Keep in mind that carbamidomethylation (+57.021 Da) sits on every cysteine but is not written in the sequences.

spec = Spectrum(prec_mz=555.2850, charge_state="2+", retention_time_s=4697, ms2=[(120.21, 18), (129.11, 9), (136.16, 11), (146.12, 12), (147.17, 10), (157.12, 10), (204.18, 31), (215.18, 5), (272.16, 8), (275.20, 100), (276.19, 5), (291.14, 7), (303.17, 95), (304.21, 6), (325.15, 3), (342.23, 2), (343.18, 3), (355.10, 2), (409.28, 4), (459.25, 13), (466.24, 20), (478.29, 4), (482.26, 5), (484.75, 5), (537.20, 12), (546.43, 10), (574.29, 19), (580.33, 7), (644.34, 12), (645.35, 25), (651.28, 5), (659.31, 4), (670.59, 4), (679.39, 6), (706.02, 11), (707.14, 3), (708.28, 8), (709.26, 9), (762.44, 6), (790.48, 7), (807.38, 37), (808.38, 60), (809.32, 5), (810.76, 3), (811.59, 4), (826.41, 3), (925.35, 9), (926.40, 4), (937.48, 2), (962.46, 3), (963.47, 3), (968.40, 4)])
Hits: {"[Delta:H(2)C(2)]-FEYANGVVGK": 0.80}
Observed mass: 1108.555 Da
Matched peaks: 120.21 imm F, 129.11 y1-H2O, 136.16 imm Y, 146.12 a1, 204.18 y2, 275.20 a2, 303.17 y3, 459.25 y5, 466.24 b3, 537.20 b4, 546.43 precursor-H2O^2, 644.34 y7, 651.28 b5, 708.28 b6, 807.38 y8, 963.47 b9

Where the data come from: Organism(s): Danio rerio. Sample details: material: extracellular vesicles. Digestion protease: trypsin. Instrument = LTQ Orbitrap; fragmentation = HCD. Fragment m/z values are accurate only to about 0.5.